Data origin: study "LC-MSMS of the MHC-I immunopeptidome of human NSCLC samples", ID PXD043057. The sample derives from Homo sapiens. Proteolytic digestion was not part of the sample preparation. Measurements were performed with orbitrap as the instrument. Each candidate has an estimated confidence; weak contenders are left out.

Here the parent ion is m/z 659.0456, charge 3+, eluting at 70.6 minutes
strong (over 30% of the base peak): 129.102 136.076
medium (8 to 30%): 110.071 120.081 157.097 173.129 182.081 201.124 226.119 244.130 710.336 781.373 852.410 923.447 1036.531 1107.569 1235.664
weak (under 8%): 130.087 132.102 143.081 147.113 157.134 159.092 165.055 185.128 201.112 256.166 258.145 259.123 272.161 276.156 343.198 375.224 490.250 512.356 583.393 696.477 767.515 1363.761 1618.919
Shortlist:
1. GVSLAALKKALAAAGYDVEK 99%
Formula: C89H151N23O27; Precursor mass error: -0.0 ppm; Share of listed intensity explained: 77%; Cleavages seen: 15 of 19; Measured neutral mass: 1974.115 Da; Stretches of unproven order: G1-V2, A5-L7, G15-Y16
Assigned peaks: {"129.102": "a2", "130.087": "y1-NH3", "136.076": "immonium Y", "143.081": "AA internal", "147.113": "y1", "157.097": "b2", "157.134": "LA-CO internal", "173.129": "SL-CO internal", "185.128": "LA internal", "201.124": "SL internal", "226.119": "b3-H2O", "244.130": "b3", "256.166": "LAA internal", "258.145": "y2-H2O", "272.161": "SLA internal", "276.156": "y2", "343.198": "SLAA internal", "375.224": "y3", "490.250": "y4", "710.336": "y6", "781.373": "y7", "852.410": "y8", "923.447": "y9", "1036.531": "y10", "1107.569": "y11", "1235.664": "y12", "1363.761": "y13", "1618.919": "y16"}